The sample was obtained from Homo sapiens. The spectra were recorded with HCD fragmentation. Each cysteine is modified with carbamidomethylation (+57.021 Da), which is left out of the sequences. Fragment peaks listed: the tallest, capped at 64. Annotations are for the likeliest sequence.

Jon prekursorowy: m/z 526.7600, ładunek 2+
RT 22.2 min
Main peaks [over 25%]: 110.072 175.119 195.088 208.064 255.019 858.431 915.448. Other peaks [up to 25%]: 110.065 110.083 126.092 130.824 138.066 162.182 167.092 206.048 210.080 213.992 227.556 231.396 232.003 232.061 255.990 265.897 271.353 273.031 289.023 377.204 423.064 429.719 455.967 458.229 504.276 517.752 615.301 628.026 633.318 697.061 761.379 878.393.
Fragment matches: 175.119 = y1+, 504.276 = y4+, 633.318 = y5+, 761.379 = y6+, 858.431 = y7+, 429.719 = y7++, 915.448 = y8+, 458.229 = y8++, 195.088 = b2+, 878.393 = b8+, 615.301 = y5-H2O+, 167.092 = a2+, 517.752 = p-H2O++, 110.072 = imm. H
First choice: HGPQETLDR (confidence 99%)
Precursor error: +0.7 ppm | Intensity explained: 63% | Backbone bonds with an ion: 6 of 8 | Residues the ladder does not order: T6-D8